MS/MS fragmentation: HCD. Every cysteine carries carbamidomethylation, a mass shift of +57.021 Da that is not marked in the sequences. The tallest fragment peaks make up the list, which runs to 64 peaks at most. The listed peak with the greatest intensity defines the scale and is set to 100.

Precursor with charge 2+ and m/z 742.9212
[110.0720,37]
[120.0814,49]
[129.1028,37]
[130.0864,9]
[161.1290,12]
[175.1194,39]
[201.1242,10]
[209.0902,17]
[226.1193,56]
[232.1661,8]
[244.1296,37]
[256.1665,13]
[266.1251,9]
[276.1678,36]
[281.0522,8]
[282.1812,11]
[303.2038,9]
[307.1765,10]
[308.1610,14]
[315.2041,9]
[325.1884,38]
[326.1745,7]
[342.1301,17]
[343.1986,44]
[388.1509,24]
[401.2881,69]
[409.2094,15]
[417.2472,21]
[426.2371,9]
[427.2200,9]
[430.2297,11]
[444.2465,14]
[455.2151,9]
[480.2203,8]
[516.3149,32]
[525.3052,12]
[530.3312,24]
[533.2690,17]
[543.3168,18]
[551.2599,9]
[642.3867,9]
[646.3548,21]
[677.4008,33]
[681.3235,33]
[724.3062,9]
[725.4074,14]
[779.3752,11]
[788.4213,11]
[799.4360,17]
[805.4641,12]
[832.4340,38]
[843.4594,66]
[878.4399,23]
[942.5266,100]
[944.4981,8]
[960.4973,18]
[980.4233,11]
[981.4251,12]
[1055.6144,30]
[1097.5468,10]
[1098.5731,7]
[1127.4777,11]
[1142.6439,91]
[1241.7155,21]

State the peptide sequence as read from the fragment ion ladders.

Precursor neutral mass is 1483.828 Da (m/z 742.9212, charge state 2+).

y series, read from the C-terminus, beginning at water plus a proton (19.018):
y1 175.1194: +156.1016 = R
y3 401.2881: +226.1687 = a gap consistent with L/I + L/I
y4 516.3149: +115.0268 = D
y 843.4594: +327.1445 = a gap (residues unknown)
y 942.5266: +99.0672 = V
y 1055.6144: +113.0878 = L/I
y 1142.6439: +87.0295 = S
y 1241.7155: +99.0716 = V
Intact peptide (MH+) less the final y ion: 243.12 = a gap that may be D + K, or G + W, or R + S (this step gives no order)

Beginning at a proton (1.007), read the b ions from the N-terminus:
b2 244.1296: +243.1223 = a gap that may be D + K, or R + S (this step gives no order)
b3 343.1986: +99.0690 = V
b4 430.2297: +87.0311 = S
b5 543.3168: +113.0871 = L/I
b6 642.3867: +99.0699 = V

Together the steps give [gap 243.1223]VSLV[gap 327.1445]D[gap 226.1687]R, with each open stretch written as its mass. Mass does not tell L from I, so L stands for either.

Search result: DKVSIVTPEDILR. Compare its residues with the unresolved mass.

DK accounts for the 243.1223 gap (calc. 243.122).
TPE accounts for the 327.1445 gap (calc. 327.143).
IL accounts for the 226.1687 gap (calc. 226.168).
The whole peptide comes to 1483.825 Da, against 1483.828 measured.

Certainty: high
Fragment ions: 175.1194: y1 | 201.1242: internal-SI | 226.1193: b2-H2O | 244.1296: b2 | 315.2041: a3 | 325.1884: b3-H2O | 326.1745: b3-NH3 | 342.1301: internal-PED | 343.1986: b3 | 401.2881: y3 | 427.2200: internal-VTPE | 430.2297: b4 | 455.2151: internal-PEDI | 516.3149: y4 | 525.3052: b5-H2O | 543.3168: b5 | 642.3867: b6 | 843.4594: y7 | 942.5266: y8 | 1055.6144: y9 | 1142.6439: y10 | 1241.7155: y11